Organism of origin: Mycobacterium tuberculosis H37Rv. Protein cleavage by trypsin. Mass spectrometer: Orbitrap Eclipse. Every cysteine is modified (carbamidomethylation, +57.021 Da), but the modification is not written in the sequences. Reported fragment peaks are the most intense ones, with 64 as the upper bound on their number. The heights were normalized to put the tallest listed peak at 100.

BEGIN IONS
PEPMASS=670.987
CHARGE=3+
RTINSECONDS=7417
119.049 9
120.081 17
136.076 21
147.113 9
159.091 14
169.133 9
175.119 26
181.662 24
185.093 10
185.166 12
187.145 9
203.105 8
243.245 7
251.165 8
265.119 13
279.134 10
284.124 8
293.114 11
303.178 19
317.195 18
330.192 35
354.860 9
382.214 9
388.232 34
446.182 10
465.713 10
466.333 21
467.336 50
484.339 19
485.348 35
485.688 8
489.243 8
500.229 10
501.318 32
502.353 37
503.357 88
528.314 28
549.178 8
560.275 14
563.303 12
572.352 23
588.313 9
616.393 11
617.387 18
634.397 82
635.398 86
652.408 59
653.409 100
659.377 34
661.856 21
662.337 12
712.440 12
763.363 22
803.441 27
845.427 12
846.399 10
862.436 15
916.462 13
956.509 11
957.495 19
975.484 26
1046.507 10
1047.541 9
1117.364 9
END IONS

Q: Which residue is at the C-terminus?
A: Arginine [R].

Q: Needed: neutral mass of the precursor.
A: Result 2009.939 Da; calc: (m/z − 1.00728) × 3.

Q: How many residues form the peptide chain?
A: The peptide is 20 residues long.

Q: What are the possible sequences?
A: YEGWNITTAGDGSSAIAAAR [99%]

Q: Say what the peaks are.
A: 330.192 [y7++]; 659.377 [y7]; 388.232 [y4]; 501.318 [y5]; 803.441 [y9]; 175.119 [y1]; 975.484 [y11]; 572.352 [y6]; 136.076 [imm(Y)]; 317.195 [y3]; 159.091 [imm(W)]; 265.119 [a2]; 293.114 [b2]; 1046.507 [y12]; 251.165 [y5++]

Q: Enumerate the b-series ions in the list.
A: b2.

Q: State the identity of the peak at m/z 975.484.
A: m/z 975.484, ion y11, the last 11 residues (GDGSSAIAAAR), charge 1+.

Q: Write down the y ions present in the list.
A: y1, y3, y4, y5, y6, y7, y9, y11 and y12.

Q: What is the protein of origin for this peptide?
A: Probable transcriptional regulatory protein TcrX (tcrX, O69730), residues 30 to 49.